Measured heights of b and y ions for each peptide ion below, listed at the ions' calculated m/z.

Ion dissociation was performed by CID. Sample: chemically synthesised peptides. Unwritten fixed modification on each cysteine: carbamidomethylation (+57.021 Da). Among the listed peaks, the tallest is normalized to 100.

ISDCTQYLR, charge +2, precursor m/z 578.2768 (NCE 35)
- 955.4302;100 [y7]
- 1042.4623;54 [y8]
- 451.2664;47 [y3]
- 680.3726;43 [y5]
- 478.2187;36 [y7^2+]
- 840.4033;35 [y6]
- 521.7347;32 [y8^2+]
- 288.2030;19 [y2]
- 981.4346;18 [b8]
- 201.1234;16 [b2]
- 705.2872;14 [b6]
- 868.3505;12 [b7]
- 175.1190;11 [y1]
- 476.1810;9 [b4]
- 316.1503;9 [b3]
- 420.7053;5 [y6^2+]
- 340.6899;1 [y5^2+]
- 290.1661;1 [y4^2+]
- 579.3250;1 [y4]

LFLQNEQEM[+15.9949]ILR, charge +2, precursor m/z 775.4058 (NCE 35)
- 645.3295;100 [y10^2+]
- 1048.5092;81 [y8]
- 805.4236;46 [y6]
- 1176.5677;33 [y9]
- 934.4662;27 [y7]
- 677.3651;26 [y5]
- 548.3225;23 [y4]
- 1375.6926;22 [b11]
- 588.7875;18 [y9^2+]
- 401.2871;16 [y3]
- 1289.6519;16 [y10]
- 288.2030;15 [y2]
- 1262.6085;15 [b10]
- 261.1598;15 [b2]
- 745.3879;11 [b6]
- 718.8638;10 [y11^2+]
- 502.3024;9 [b4]
- 1002.4891;9 [b8]
- 1149.5245;9 [b9]
- 374.2438;9 [b3]
- 873.4465;6 [b7]
- 616.3453;6 [b5]
- 524.7582;1 [y8^2+]
- 467.7368;1 [y7^2+]
- 1436.7202;1 [y11]
- 403.2155;1 [y6^2+]

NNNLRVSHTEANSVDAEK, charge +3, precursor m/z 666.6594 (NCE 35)
- 648.3199;100 [y6]
- 644.2942;64 [y12^2+]
- 612.3212;26 [b5]
- 826.3928;21 [b15^2+]
- 833.4000;15 [y8]
- 926.4326;14 [b17^2+]
- 962.4425;12 [y9]
- 468.2439;11 [b8^2+]
- 583.2891;11 [b10^2+]
- 861.9113;11 [b16^2+]
- 600.7782;10 [y11^2+]
- 518.7678;10 [b9^2+]
- 347.1925;9 [y3]
- 561.2878;9 [y5]
- 935.4806;8 [b8]
- 1063.4902;8 [y10]
- 828.4210;8 [y15^2+]
- 885.4424;8 [y16^2+]
- 711.3896;7 [b6]
- 762.3629;7 [y7]
- 532.2487;6 [y10^2+]
- 798.4217;6 [b7]
- 417.2036;6 [y8^2+]
- 456.2201;6 [b4]
- 462.2195;5 [y4]
- 719.3451;5 [b13^2+]
- 276.1554;4 [y2]
- 768.8793;4 [b14^2+]
- 942.4639;3 [y17^2+]
- 343.1360;3 [b3]
- 399.7145;2 [b7^2+]
- 356.1985;2 [b6^2+]
- 229.0931;1 [b2]
- 281.1476;1 [y5^2+]
- 1036.5283;1 [b9]
- 1200.5491;1 [y11]
- 1165.5708;1 [b10]
- 1350.6509;1 [b12]

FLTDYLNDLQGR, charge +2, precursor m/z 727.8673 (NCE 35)
- 702.3529;100 [y6]
- 815.4370;83 [y7]
- 1194.5750;71 [y10]
- 597.7911;44 [y10^2+]
- 978.5003;43 [y8]
- 588.3100;39 [y5]
- 1093.5272;32 [y9]
- 640.2977;26 [b5]
- 753.3818;25 [b6]
- 473.2831;24 [y4]
- 360.1990;22 [y3]
- 1223.5942;22 [b10]
- 232.1404;17 [y2]
- 261.1598;14 [b2]
- 477.2344;14 [b4]
- 1095.5356;13 [b9]
- 982.4517;12 [b8]
- 362.2074;10 [b3]
- 867.4247;9 [b7]
- 654.3331;6 [y11^2+]
- 489.7538;6 [y8^2+]
- 1280.6157;3 [b11]
- 547.2673;2 [y9^2+]
- 1307.6591;1 [y11]
- 408.2221;1 [y7^2+]

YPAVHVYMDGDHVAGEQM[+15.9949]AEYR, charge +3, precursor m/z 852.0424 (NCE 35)
- 1070.4572;100 [y9]
- 1062.4491;95 [y18^2+]
- 742.8350;67 [b13^2+]
- 693.3008;62 [b12^2+]
- 778.3536;56 [b14^2+]
- 739.8201;55 [y13^2+]
- 999.4200;53 [y8]
- 944.3854;47 [y16^2+]
- 1076.4869;40 [b9]
- 1108.9724;35 [b20^2+]
- 1111.9833;31 [y19^2+]
- 993.9197;27 [y17^2+]
- 667.3562;26 [b6]
- 1147.5018;25 [y20^2+]
- 1248.5354;20 [b11]
- 653.7959;18 [y11^2+]
- 935.4149;17 [b17^2+]
- 568.2878;16 [b5]
- 813.3560;15 [y6]
- 338.1823;15 [y2]
- 1169.5255;14 [y10]
- 431.2289;12 [b4]
- 685.2974;12 [y5]
- 538.2620;12 [y4]
- 871.3856;12 [b16^2+]
- 1190.5040;12 [b21^2+]
- 942.3986;8 [y7]
- 567.2579;8 [b10^2+]
- 862.8538;8 [y15^2+]
- 961.4600;7 [b8]
- 1196.0282;6 [y21^2+]
- 332.1605;6 [b3]
- 711.3093;6 [y12^2+]
- 1044.4512;5 [b19^2+]
- 467.2249;5 [y3]
- 1478.6328;4 [y13]
- 624.7713;4 [b11^2+]
- 481.2336;4 [b8^2+]
- 585.2664;4 [y10^2+]
- 1385.5942;3 [b12]
- 1133.5084;3 [b10]
- 500.2137;2 [y8^2+]
- 535.7322;2 [y9^2+]
- 343.1523;2 [y5^2+]
- 1306.5845;2 [y11]
- 261.1234;2 [b2]
- 1887.7637;2 [y16]
- 407.1816;2 [y6^2+]
- 415.7134;2 [b7^2+]
- 334.1818;1 [b6^2+]
- 284.6476;1 [b5^2+]
- 269.6346;1 [y4^2+]
- 1484.6627;1 [b13]
- 1612.7213;1 [b15]
- 1869.8225;1 [b17]
- 1421.6115;1 [y12]
- 1593.6598;1 [y14]

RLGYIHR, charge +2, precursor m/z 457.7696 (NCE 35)
- 740.4202;100 [b6]
- 175.1190;53 [y1]
- 758.4308;27 [y6]
- 603.3613;22 [b5]
- 645.3467;17 [y5]
- 370.7137;15 [b6^2+]
- 379.7190;15 [y6^2+]
- 425.2619;6 [y3]
- 312.1779;5 [y2]
- 323.1770;4 [y5^2+]
- 490.2773;2 [b4]
- 588.3253;2 [y4]
- 327.2139;2 [b3]
- 270.1924;2 [b2]
- 245.6423;1 [b4^2+]
- 302.1843;1 [b5^2+]

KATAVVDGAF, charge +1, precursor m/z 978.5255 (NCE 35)
- 813.4465;100 [b9]
- 685.3879;65 [b7]
- 570.3610;24 [b6]
- 471.2926;16 [b5]
- 742.4094;10 [b8]
- 372.2242;2 [b4]
- 678.3457;2 [y7]
- 850.4305;2 [y9]
- 779.3934;2 [y8]
- 508.2402;2 [y5]
- 607.3086;2 [y6]
- 301.1870;1 [b3]
- 409.1718;1 [y4]
- 294.1448;1 [y3]

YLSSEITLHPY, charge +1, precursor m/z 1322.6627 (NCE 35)
- 1044.5360;100 [b9]
- 1141.5887;9 [b10]
- 907.4771;7 [b8]
- 794.3931;4 [b7]
- 416.1928;3 [y3]
- 630.3246;2 [y5]
- 1046.5153;2 [y9]
- 693.3454;2 [b6]
- 743.4086;2 [y6]
- 1159.5994;1 [y10]
- 529.2769;1 [y4]
- 580.2613;1 [b5]
- 959.4833;1 [y8]
- 872.4512;1 [y7]

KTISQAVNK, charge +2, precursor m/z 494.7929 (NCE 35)
- 860.4836;100 [y8]
- 759.4359;80 [y7]
- 842.4730;35 [b8]
- 559.3198;20 [y5]
- 261.1557;15 [y2]
- 230.1499;12 [b2]
- 728.4301;11 [b7]
- 430.2660;9 [b4]
- 430.7455;9 [y8^2+]
- 380.2216;9 [y7^2+]
- 147.1128;7 [y1]
- 431.2613;5 [y4]
- 421.7402;4 [b8^2+]
- 646.3519;3 [y6]
- 558.3246;2 [b5]
- 629.3617;2 [b6]
- 216.1343;2 [y4^2+]
- 343.2340;2 [b3]
- 360.2242;2 [y3]
- 315.1845;1 [b6^2+]
- 280.1635;1 [y5^2+]

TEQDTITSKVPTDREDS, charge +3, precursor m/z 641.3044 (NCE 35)
- 846.4078;100 [y15^2+]
- 819.3479;90 [y7]
- 410.1776;31 [y7^2+]
- 782.3785;30 [y14^2+]
- 552.2826;27 [b10^2+]
- 617.7991;21 [y11^2+]
- 1103.5579;13 [b10]
- 724.8650;12 [y13^2+]
- 1004.4895;11 [b9]
- 502.7484;11 [b9^2+]
- 674.3412;10 [y12^2+]
- 688.3148;10 [b6]
- 575.2308;8 [b5]
- 231.0975;7 [b2]
- 567.2753;6 [y10^2+]
- 523.7593;5 [y9^2+]
- 600.8090;5 [b11^2+]
- 722.2952;5 [y6]
- 851.4182;4 [b15^2+]
- 789.3625;4 [b7]
- 621.2474;4 [y5]
- 459.7118;4 [y8^2+]
- 918.4163;4 [y8]
- 876.3945;3 [b8]
- 474.1831;3 [b4]
- 910.9291;3 [y16^2+]
- 908.9316;3 [b16^2+]
- 506.2205;3 [y4]
- 359.1561;2 [b3]
- 1046.5112;1 [y9]
- 350.1194;1 [y3]
- 651.3328;1 [b12^2+]
- 311.1274;1 [y5^2+]
- 708.8463;1 [b13^2+]
- 221.0768;1 [y2]
- 253.6139;1 [y4^2+]
- 1133.5433;1 [y10]